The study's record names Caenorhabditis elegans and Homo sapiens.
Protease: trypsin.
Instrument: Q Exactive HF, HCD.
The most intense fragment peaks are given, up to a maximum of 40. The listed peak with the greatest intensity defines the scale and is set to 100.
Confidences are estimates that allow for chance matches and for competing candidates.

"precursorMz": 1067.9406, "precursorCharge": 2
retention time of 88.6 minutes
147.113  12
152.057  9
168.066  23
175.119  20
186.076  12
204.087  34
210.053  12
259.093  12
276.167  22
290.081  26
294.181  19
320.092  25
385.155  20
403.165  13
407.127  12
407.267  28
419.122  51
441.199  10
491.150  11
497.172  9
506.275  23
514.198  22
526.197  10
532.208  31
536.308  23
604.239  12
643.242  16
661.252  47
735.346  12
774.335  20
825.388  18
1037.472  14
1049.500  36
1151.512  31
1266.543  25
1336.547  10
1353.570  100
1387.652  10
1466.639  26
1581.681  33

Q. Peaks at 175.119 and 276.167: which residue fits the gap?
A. Gap 101.048: threonine (T), residue mass 101.048.

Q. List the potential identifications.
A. {"GDM[Oxidation]SFDISDNSNTNDMVTR": "almost certain, 99%"}

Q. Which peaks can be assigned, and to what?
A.
| m/z | ion |
|---|---|
| 1353.570 | y_12 |
| 1581.681 | y_14 |
| 1151.512 | y_10 |
| 1466.639 | y_13 |
| 320.092 | b_3 |
| 1266.543 | y_11 |
| 506.275 | y_4 |
| 276.167 | y_2 |
| 175.119 | y_1 |
| 1037.472 | y_9 |
| 735.346 | y_6 |
| 407.127 | b_4 |
| 1336.547 | y_12-NH3 |
| 497.172 | internal DM[Oxidation]SF |

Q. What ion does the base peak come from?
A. m/z 1353.570 corresponds to y_12, i.e. the last 12 residues (SDNSNTNDMVTR), charge 1+.